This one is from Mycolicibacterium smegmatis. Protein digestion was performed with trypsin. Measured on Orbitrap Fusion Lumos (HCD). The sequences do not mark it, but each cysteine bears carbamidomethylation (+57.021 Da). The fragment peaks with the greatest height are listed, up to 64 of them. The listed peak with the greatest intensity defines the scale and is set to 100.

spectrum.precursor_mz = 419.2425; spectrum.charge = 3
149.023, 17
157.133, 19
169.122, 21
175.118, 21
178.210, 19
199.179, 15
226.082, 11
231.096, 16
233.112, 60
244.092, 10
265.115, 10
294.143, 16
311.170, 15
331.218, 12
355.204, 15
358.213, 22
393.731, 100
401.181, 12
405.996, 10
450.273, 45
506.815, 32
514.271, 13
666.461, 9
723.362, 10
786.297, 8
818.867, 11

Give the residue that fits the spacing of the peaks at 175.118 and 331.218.
The residue matching the gap of 156.100 is arginine (R), residue mass 156.101.

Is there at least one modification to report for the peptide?
The answer is no.

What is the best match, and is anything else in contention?
1. ENLLAALAERR (confidence 0.99)

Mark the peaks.
175.118 → y1
226.082 → b2-H2O
244.092 → b2
331.218 → y2
358.213 → y6²⁺
393.731 → y7²⁺
450.273 → y8²⁺
506.815 → y9²⁺
514.271 → y4-NH3

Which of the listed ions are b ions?
b2.

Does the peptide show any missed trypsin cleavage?
Missed cleavages: 1; C-terminal to R10.